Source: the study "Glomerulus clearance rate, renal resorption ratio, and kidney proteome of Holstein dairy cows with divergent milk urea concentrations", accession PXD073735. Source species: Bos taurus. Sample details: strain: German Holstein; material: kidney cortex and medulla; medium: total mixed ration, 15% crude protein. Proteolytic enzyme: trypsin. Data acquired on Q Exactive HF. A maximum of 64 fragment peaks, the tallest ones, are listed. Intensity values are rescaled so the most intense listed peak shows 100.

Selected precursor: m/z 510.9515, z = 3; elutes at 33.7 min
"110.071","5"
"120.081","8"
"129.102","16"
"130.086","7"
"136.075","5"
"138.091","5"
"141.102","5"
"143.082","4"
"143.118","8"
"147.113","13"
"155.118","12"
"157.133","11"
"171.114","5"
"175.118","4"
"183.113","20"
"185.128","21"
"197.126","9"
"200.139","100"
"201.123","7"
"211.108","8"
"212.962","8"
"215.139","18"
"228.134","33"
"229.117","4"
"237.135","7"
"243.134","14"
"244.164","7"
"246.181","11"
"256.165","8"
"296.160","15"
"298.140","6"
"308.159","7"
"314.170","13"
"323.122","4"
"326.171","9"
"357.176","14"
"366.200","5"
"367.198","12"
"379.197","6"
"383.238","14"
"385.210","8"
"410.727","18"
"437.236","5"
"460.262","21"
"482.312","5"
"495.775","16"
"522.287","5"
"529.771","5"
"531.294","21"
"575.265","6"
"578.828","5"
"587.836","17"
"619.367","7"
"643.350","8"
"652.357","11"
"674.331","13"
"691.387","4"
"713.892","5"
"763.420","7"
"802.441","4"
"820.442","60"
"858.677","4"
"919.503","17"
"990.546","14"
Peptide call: NLELAAVGGSHVHVK 0.99
Formula: C67H111N21O20
Monoisotopic mass: 1529.8314 Da
From protein: Enoyl-[acyl-carrier-protein] reductase, mitochondrial (MECR, Q7YS70)
Location: 62-76
Taxon: Bos taurus
Stretches of unproven order: N1-L2, G9-S10
Peak annotations: y1 = 147.113, y2 = 246.181, y3 = 383.238, y4 = 482.312, y5 = 619.367, y7 = 763.420, y8 = 820.442, y8++ = 410.727, y9 = 919.503, y9++ = 460.262, y10 = 990.546, y10++ = 495.775, y11++ = 531.294, y12++ = 587.836, y13++ = 652.357, b2 = 228.134, b3 = 357.176, y1-H2O = 129.102, y1-NH3 = 130.086, y11-H2O++ = 522.287, y12-H2O++ = 578.828, y13-H2O++ = 643.350, b2-NH3 = 211.108, a2 = 200.139, internal AA = 143.082, internal AV-CO = 143.118, internal LA-CO = 157.133, internal AV = 171.114, internal LA = 185.128, internal LE-CO = 215.139, internal HV = 237.135, internal LE = 243.134, internal LAA = 256.165, internal ELA-H2O = 296.160, internal ELA = 314.170, internal ELAA = 385.210, Imm-H = 110.071